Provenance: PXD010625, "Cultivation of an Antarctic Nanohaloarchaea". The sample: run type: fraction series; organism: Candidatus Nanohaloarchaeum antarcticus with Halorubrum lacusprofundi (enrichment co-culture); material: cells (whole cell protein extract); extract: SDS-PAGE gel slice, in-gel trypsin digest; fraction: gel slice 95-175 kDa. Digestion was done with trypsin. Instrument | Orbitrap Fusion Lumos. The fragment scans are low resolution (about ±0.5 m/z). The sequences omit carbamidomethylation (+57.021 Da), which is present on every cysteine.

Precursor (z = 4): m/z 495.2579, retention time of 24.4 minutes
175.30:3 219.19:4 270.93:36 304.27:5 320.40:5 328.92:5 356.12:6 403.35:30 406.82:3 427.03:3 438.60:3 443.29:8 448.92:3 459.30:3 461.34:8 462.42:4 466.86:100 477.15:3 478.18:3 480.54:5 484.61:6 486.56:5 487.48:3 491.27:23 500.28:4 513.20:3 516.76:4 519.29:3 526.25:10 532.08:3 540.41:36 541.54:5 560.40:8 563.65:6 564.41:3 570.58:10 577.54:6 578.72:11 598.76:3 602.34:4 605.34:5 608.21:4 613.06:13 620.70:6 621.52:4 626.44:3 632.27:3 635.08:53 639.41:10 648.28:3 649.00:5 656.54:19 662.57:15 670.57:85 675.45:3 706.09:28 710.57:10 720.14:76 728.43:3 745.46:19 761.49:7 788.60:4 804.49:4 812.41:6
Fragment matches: y1 (175.30); y4^2+ (270.93); y2 (304.27); y3 (403.35); y8^2+ (448.92); b4 (500.28); b14^3+ or y14-H2O^3+ (526.25); y4 (540.41); y4 iso1 (541.54); b10^2+ (570.58); b11^2+ (635.08); y5 (639.41); b5 (656.54); b12^2+ (670.57); y6 (710.57); b13^2+ (720.14)
What it could be: {"DLRDRPVTEGEAVHVER": 0.99}
PTMs: none
Calculated monoisotopic mass: 1977.0028 Da
Precursor error: -0.2 ppm
Share of listed intensity explained: 50%
Backbone bonds with an ion: 10 of 16
Measured neutral mass: 1977.002 Da